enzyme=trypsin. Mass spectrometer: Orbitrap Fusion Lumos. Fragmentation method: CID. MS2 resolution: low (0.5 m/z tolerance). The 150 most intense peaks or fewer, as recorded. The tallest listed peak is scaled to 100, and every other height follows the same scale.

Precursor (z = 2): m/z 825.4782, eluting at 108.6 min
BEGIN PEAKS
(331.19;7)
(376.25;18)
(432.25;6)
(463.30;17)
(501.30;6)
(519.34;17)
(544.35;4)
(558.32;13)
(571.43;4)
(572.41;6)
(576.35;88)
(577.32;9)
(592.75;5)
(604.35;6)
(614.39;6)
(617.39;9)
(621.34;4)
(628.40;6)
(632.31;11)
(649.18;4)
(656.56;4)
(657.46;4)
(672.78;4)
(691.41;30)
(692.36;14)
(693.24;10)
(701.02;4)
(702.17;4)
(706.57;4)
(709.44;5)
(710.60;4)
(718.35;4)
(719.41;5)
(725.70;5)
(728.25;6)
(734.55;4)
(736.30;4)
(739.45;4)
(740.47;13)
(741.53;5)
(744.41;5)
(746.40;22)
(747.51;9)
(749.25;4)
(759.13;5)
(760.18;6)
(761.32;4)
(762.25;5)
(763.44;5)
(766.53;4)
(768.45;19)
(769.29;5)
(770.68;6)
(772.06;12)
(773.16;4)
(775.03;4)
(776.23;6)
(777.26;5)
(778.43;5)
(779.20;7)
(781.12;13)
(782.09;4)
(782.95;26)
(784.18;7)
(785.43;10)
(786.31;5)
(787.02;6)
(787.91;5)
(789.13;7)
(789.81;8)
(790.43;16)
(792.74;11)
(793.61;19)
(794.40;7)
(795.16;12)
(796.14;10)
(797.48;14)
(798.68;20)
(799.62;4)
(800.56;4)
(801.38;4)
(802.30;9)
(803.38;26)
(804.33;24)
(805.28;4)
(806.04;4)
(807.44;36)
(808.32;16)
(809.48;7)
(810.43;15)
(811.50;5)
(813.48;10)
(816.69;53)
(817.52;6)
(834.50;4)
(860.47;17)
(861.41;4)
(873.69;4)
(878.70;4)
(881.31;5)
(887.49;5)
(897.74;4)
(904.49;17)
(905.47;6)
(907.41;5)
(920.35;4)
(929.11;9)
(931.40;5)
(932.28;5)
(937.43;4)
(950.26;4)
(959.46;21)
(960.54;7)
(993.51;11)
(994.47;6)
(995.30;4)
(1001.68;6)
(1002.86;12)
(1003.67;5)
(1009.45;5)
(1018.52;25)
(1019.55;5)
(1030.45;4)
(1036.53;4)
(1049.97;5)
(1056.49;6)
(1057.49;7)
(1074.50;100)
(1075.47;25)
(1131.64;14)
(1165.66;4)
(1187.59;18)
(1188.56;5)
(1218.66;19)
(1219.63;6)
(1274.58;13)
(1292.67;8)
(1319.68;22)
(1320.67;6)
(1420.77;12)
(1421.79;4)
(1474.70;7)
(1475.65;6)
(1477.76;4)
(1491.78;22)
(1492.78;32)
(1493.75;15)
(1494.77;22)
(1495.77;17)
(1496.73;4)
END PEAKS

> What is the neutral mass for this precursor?
1648.942 Da, calculated as (m/z − 1.00728) × 2.

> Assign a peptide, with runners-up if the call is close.
1) (tmt)-TTSLNNVDLSK(tmt) | near certain, 99%

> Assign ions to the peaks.
376.25 (y1); 463.30 (y2); 576.35 (y3); 691.41 (y4); 790.43 (y5); 904.49 (y6); 1018.52 (y7); 1131.64 (y8); 1218.66 (y9); 1319.68 (y10); 331.19 (b1); 432.25 (b2); 519.34 (b3); 632.31 (b4); 746.40 (b5); 860.47 (b6); 959.46 (b7); 1074.50 (b8); 1187.59 (b9); 1274.58 (b10); 558.32 (y3-H2O); 887.49 (y6-NH3); 501.30 (b3-H2O); 614.39 (b4-H2O); 1056.49 (b8-H2O); 1057.49 (b8-NH3); 604.35 (a4); 816.69 (prec-H2O++); 577.32 (y3 isotope); 692.36 (y4 isotope); 747.51 (b5 isotope); 861.41 (b6 isotope); 905.47 (y6 isotope); 960.54 (b7 isotope); 1019.55 (y7 isotope); 1075.47 (b8 isotope); 1188.56 (b9 isotope); 1219.63 (y9 isotope); 1320.67 (y10 isotope)

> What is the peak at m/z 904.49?
mz=904.49; ion=y6; description=the last 6 residues (NVDLSK), charge 1+

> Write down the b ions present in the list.
b1, b2, b3, b4, b5, b6, b7, b8, b9 and b10.

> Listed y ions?
y1, y2, y3, y4, y5, y6, y7, y8, y9 and y10.

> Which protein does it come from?
Uncharacterized protein (Pdzph1, Q8BGR1), residues 380 to 390.